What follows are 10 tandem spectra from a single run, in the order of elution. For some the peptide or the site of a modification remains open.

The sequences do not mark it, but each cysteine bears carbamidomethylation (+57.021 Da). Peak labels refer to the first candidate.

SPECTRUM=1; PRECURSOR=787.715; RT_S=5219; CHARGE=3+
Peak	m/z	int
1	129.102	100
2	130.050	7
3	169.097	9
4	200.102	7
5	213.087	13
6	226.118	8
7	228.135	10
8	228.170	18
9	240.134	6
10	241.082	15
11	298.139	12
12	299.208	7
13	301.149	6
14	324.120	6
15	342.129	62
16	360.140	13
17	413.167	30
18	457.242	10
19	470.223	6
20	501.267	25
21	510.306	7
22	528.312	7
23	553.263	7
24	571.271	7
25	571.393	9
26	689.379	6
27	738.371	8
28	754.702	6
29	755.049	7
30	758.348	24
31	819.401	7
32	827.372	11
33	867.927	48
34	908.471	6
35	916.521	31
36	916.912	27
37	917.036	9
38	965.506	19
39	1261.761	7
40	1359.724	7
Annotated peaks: 501.27 is y4, 758.35 is y6 +PC, 916.91 is y17(2+), 228.17 is b2 +VK, 299.21 is b3 +A, 528.31 is b5 +QT, 129.10 is y1-18, 827.37 is y7-98, 819.40 is y16-98(2+), 867.93 is y17-98(2+), 510.31 is b5-18, 301.15 is int(AQT)
Best match: VKAQTPPGPSLSGSKS(ph)PCPQEK as its M+1 isotope
Est. probability: 0.75
Runners-up: VKAQTPPGPSLS(ph)GSKSPCPQEK as its M+1 isotope (confidence 0.05); another sequence or form (confidence 0.20)
Observed mass: 2360.123 Da (M+1 peak)

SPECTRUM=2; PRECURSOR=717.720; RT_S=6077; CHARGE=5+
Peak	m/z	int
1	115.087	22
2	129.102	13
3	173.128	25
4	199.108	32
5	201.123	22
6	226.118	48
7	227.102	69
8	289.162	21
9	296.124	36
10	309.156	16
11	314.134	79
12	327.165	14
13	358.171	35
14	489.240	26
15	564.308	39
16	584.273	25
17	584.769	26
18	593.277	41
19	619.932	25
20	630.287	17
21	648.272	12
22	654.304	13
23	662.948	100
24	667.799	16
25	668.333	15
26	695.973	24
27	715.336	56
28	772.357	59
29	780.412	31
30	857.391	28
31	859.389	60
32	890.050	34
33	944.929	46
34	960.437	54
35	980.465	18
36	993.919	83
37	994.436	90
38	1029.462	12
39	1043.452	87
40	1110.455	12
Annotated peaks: 289.16 is y2 +NR, 489.24 is y4 +AE, 715.34 is y6 +PE, 358.17 is y6(2+), 772.36 is y7 +G, 859.39 is y8 +S, 960.44 is y9 +T, 593.28 is y11(2+) +PQ, 1110.46 is b9, 648.27 is b11(2+) +GQ, 619.93 is b16(3+), 993.92 is b17(2+) +E, 662.95 is b17(3+), 1043.45 is b18(2+) +V, 695.97 is b18(3+), 584.27 is y11-18(2+), 584.77 is y11-17(2+), 944.93 is b17-98(2+), 199.11 is int(PE-28), 226.12 is int(PQ), 227.10 is int(PE), 296.12 is int(PES-18), 309.16 is int(PQT-18), 314.13 is int(PES), 327.17 is int(PQT), 654.30 is int(PAQEEV)
Best match: ARRSS(ph)EEVDGQHPAQEEVPESPQTSGPEAENR as its M+1 isotope
Est. probability: 0.45
Runners-up: ARRS(ph)SEEVDGQHPAQEEVPESPQTSGPEAENR as its M+1 isotope (confidence 0.40)
From protein: CapZ-interacting protein (RCSD1, Q6JBY9); Taxon: Homo sapiens; Observed mass: 3583.564 Da (M+1 peak)

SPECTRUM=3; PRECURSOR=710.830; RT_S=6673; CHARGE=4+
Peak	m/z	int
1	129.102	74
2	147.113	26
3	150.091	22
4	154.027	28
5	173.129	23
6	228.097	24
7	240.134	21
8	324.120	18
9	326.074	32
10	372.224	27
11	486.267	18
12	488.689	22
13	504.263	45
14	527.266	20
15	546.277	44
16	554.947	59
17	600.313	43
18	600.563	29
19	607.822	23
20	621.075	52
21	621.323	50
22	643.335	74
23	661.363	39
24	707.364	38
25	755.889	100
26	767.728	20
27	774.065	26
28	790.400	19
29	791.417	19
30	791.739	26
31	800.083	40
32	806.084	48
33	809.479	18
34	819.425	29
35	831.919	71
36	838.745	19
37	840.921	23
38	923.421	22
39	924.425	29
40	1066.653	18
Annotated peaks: 486.27 is y8(2+), 607.82 is y10(2+) +NE, 643.34 is y11(2+) +A, 707.36 is y12(2+) +Q, 755.89 is y13(2+) +P, 504.26 is y13(3+), 838.75 is y22(3+), 326.07 is b3 +SGT(ph), 790.40 is y14-98(2+), 840.92 is y15-98(2+), 228.10 is b3-98
Best match: SGT(ph)PPRQGSITS(ph)PQANEQSVTPQRR as its M+1 isotope
Est. probability: 0.55
Runners-up: S(ph)GTPPRQGSITS(ph)PQANEQSVTPQRR as its M+1 isotope (confidence 0.30); another sequence or form (confidence 0.15)
From protein: Serine/arginine repetitive matrix protein 2 (SRRM2, Q9UQ35); Taxon: Homo sapiens; Observed mass: 2839.291 Da (M+1 peak)

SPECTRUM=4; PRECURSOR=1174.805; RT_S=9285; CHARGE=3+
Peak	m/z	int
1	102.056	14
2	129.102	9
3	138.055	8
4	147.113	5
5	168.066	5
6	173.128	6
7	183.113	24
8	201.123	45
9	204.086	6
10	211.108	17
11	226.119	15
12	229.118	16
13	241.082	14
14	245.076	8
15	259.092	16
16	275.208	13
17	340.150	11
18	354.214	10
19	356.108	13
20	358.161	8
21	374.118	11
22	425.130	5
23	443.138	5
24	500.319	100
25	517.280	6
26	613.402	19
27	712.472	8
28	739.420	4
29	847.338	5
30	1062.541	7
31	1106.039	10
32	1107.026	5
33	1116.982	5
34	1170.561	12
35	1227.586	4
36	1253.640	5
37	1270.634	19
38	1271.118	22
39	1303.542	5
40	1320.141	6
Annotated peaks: 147.11 is y1 +K, 275.21 is y2 +K, 500.32 is y4 +PQ, 613.40 is y5 +I, 712.47 is y6 +V, 229.12 is b2 +EV, 358.16 is b3 +E, 129.10 is y1-18, 1303.54 is y23-98(2+), 211.11 is b2-18, 340.15 is b3-18, 102.06 is a1, 201.12 is a2, 226.12 is int(PQ), 241.08 is int(EE-18), 245.08 is int(ED), 259.09 is int(EE), 354.21 is int(PQK), 356.11 is int(EED-18), 374.12 is int(EED)
Best match: EVEEDSEDEEMSEDEEDDSS(ph)GEEVVIPQKK as its M+1 isotope
Est. probability: 0.30
Runners-up: EVEEDSEDEEMSEDEEDDS(ph)SGEEVVIPQKK as its M+1 isotope (confidence 0.30); EVEEDSEDEEMS(ph)EDEEDDSSGEEVVIPQKK as its M+1 isotope (confidence 0.25); another sequence or form (confidence 0.15)
From protein: Nucleolin (NCL, P19338); Taxon: Homo sapiens; Observed mass: 3521.393 Da (M+1 peak)

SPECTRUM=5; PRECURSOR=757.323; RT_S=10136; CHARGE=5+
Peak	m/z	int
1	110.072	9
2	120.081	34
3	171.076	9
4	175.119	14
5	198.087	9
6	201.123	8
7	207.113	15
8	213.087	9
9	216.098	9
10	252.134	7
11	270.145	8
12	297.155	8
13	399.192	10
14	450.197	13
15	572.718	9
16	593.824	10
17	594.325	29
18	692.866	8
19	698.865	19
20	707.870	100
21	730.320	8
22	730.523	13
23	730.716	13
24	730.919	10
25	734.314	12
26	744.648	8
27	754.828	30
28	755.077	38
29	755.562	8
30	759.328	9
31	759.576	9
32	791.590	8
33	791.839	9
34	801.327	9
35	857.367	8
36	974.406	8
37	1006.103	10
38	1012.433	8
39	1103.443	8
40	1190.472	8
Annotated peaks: 175.12 is y1 +R, 216.10 is b2 +QS, 198.09 is b2-18, 297.16 is b3-18, 399.19 is b4-17, 110.07 is immonium H, 120.08 is immonium F
Best match: QSVTSFPDADAFHHQVHDDDLLSSS(ph)EEECKDR as its M+1 isotope
Est. probability: 0.15
Runners-up: QSVTSFPDADAFHHQVHDDDLLS(ph)SSEEECKDR as its M+1 isotope (confidence 0.15); QSVTSFPDADAFHHQVHDDDLLSS(ph)SEEECKDR as its M+1 isotope (confidence 0.10); QSVTS(ph)FPDADAFHHQVHDDDLLSSSEEECKDR as its M+1 isotope (confidence 0.10); another sequence or form (confidence 0.50)
Observed mass: 3781.579 Da (M+1 peak)

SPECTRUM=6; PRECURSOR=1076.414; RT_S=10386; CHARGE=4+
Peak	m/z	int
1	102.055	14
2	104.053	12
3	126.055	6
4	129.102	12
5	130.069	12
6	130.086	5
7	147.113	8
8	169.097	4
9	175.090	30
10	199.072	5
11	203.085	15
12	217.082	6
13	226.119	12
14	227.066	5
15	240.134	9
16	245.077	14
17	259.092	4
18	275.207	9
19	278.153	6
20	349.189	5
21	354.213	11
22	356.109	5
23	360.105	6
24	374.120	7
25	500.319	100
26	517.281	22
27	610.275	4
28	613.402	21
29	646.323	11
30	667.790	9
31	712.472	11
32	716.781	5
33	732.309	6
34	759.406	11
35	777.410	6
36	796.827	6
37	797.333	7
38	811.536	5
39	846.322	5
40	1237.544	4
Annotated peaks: 147.11 is y1 +K, 275.21 is y2 +K, 500.32 is y4 +PQ, 613.40 is y5 +I, 712.47 is y6 +V, 811.54 is y7 +V, 203.09 is b2 +MA, 129.10 is y1-18, 130.09 is y1-17, 175.09 is a2, 169.10 is int(AP), 217.08 is int(ED-28), 226.12 is int(PQ), 227.07 is int(ED-18), 245.08 is int(ED), 259.09 is int(EE), 354.21 is int(PQK), 356.11 is int(EED-18), 360.11 is int(EDD), 374.12 is int(EED), 102.06 is immonium E, 104.05 is immonium M
Best match: MAPPPKEVEEDS(ph)EDEEMS(ph)EDEEDDSS(ph)GEEVVIPQKK
Est. probability: 0.15
Runners-up: MAPPPKEVEEDS(ph)EDEEMSEDEEDDS(ph)S(ph)GEEVVIPQKK (confidence 0.15); MAPPPKEVEEDS(ph)EDEEMS(ph)EDEEDDS(ph)SGEEVVIPQKK (confidence 0.15); MAPPPKEVEEDSEDEEMS(ph)EDEEDDS(ph)S(ph)GEEVVIPQKK (confidence 0.10); another sequence or form (confidence 0.45)
Observed mass: 4301.627 Da

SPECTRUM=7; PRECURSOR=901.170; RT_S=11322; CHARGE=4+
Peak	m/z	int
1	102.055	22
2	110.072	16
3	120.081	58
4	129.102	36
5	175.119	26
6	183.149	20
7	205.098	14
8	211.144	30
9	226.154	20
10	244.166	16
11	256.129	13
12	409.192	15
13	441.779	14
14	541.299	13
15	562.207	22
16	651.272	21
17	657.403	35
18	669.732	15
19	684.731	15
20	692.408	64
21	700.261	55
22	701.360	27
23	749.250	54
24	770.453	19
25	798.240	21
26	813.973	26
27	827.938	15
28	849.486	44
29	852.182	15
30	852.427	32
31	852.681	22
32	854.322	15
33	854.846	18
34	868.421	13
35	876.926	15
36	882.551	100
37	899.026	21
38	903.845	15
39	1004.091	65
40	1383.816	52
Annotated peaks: 175.12 is y1 +R, 657.40 is y6, 882.55 is y8 +PK, 441.78 is y8(2+), 1383.82 is y13, 692.41 is y13(2+), 770.45 is y15(2+) +GV, 813.97 is y16(2+) +S, 849.49 is y17(2+) +A, 899.03 is y18(2+) +V, 1004.09 is y20(2+) +PL, 669.73 is y20(3+), 409.19 is b3 +RHD, 205.10 is b3(2+), 798.24 is b13(2+), 684.73 is b12-98(2+), 749.25 is b13-98(2+), 854.32 is b15-98(2+), 903.85 is b16-98(2+), 183.15 is int(PL-28), 211.14 is int(PL), 226.15 is int(PK), 256.13 is int(PAS), 102.06 is immonium E, 110.07 is immonium H, 120.08 is immonium F
Best match: RHDS(ph)SGS(ph)GHS(ph)AFEPLVASGVPASFVPKPGSLKR
Est. probability: 0.25
Runners-up: RHDS(ph)S(ph)GSGHS(ph)AFEPLVASGVPASFVPKPGSLKR (confidence 0.25); RHDSS(ph)GS(ph)GHS(ph)AFEPLVASGVPASFVPKPGSLKR (confidence 0.20); RHDS(ph)S(ph)GS(ph)GHSAFEPLVASGVPASFVPKPGSLKR (confidence 0.15)
From protein: Nuclear envelope pore membrane protein POM 121C (POM121C, A8CG34); Taxon: Homo sapiens; Observed mass: 3600.651 Da

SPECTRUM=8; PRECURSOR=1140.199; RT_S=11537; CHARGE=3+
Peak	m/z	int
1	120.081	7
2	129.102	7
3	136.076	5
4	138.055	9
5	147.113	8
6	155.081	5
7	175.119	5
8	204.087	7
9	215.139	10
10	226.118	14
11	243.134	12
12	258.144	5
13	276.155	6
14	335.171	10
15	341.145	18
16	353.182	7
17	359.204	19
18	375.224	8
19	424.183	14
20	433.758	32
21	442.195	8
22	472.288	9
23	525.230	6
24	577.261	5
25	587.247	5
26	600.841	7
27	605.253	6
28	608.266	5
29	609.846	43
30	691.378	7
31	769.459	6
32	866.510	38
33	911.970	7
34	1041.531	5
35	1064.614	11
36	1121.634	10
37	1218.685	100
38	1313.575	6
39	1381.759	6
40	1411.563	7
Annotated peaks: 175.12 is y1 +R, 359.20 is y3 +PS, 472.29 is y4 +L, 769.46 is y7 +PSI, 866.51 is y8 +P, 433.76 is y8(2+), 1064.61 is y10 +PT, 1121.63 is y11 +G, 1218.69 is y12 +P, 609.85 is y12(2+), 1381.76 is y13 +Y, 691.38 is y13(2+), 911.97 is y17(2+), 1411.56 is b13, 600.84 is y12-18(2+), 1313.58 is b13-98, 155.08 is int(PG), 226.12 is int(PQ), 341.15 is int(PQD), 353.18 is int(PGPT), 442.20 is int(PQDT), 525.23 is int(PSPQD), 605.25 is int(PQDTY), 136.08 is immonium Y
Best match: T(ph)SSDSALHTSVMNPSPQDTYPGPTPPSILPSR as its M+1 isotope
Est. probability: 0.20
Runners-up: TSSDS(ph)ALHTSVMNPSPQDTYPGPTPPSILPSR as its M+1 isotope (confidence 0.15); TSS(ph)DSALHTSVMNPSPQDTYPGPTPPSILPSR as its M+1 isotope (confidence 0.15); TS(ph)SDSALHTSVMNPSPQDTYPGPTPPSILPSR as its M+1 isotope (confidence 0.15); another sequence or form (confidence 0.35)
Observed mass: 3417.575 Da (M+1 peak)

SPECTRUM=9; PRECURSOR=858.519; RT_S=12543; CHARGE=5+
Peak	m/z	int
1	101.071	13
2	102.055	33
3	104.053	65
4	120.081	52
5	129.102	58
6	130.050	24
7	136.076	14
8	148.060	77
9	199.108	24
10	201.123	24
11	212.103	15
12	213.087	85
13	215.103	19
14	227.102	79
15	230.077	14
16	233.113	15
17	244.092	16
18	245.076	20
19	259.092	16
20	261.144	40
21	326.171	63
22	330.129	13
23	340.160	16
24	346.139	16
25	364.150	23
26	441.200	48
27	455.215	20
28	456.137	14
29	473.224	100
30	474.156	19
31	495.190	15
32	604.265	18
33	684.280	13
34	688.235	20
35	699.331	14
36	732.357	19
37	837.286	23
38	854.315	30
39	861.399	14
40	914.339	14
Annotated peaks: 148.06 is y1 +E, 261.14 is y2 +L, 473.22 is y4 +PD, 604.27 is y5 +M, 732.36 is y6 +K, 861.40 is y7 +E, 364.15 is b3 +FSE, 495.19 is b4 +M, 854.32 is b7 +MNN, 130.05 is y1-18, 455.22 is y4-18, 346.14 is b3-18, 837.29 is b7-17, 199.11 is int(PE-28), 213.09 is int(PD), 215.10 is int(DV), 227.10 is int(PE), 230.08 is int(GGD), 244.09 is int(QD), 245.08 is int(DE), 326.17 is int(DLP), 330.13 is int(DVD), 441.20 is int(PEVD), 101.07 is immonium Q, 102.06 is immonium E, 104.05 is immonium M, 120.08 is immonium F
Best match: FSEMMNNMGGDEDVDLPEVDGADDDSQDS(ph)DDEKMPDLE as its M+2 isotope
Est. probability: 0.35
Runners-up: FSEMMNNMGGDEDVDLPEVDGADDDS(ph)QDSDDEKMPDLE as its M+2 isotope (confidence 0.15); FSEMMNNMGGDEDVDLPEVDGADDDS(ph)Q(deam)DSDDEKMPDLE as its M+1 isotope (confidence 0.05); another sequence or form (confidence 0.45)
Observed mass: 4287.559 Da (M+2 peak)

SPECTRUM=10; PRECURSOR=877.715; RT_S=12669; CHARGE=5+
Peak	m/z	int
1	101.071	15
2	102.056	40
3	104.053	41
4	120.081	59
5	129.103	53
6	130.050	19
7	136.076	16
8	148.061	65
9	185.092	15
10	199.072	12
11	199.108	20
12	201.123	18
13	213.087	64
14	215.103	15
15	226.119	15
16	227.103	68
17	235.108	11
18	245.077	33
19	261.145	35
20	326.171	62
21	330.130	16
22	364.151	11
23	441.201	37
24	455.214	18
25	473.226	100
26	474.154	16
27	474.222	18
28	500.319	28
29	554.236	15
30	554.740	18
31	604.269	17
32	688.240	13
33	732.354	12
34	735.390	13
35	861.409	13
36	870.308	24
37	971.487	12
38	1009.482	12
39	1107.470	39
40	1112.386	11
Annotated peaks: 148.06 is y1 +E, 261.15 is y2 +L, 473.23 is y4 +PD, 604.27 is y5 +M, 732.35 is y6 +K, 861.41 is y7 +E, 235.11 is b2 +FS, 364.15 is b3 +E, 870.31 is b7, 130.05 is y1-18, 455.21 is y4-18, 326.17 is int(DLP), 330.13 is int(DVD), 441.20 is int(PEVD), 101.07 is immonium Q, 102.06 is immonium E, 104.05 is immonium M, 120.08 is immonium F
Best match: FSEMM(ox)NNMGGDEDVDLPEVDGADDDS(ph)QDS(ph)DDEKMPDLE as its M+2 isotope
Est. probability: 0.30
Runners-up: FSEM(ox)MNNMGGDEDVDLPEVDGADDDS(ph)QDS(ph)DDEKMPDLE as its M+2 isotope (confidence 0.25); another sequence or form (confidence 0.45)
Observed mass: 4383.539 Da (M+2 peak)

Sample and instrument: The sample derives from Homo sapiens. Recorded for this sample: health: multiple myeloma; strain: AMO-1; extract: phosphopeptide enrichment (Fe3+-IMAC). The enzyme used for digestion was trypsin. Which instrument and fragmentation? Q Exactive Plus and HCD.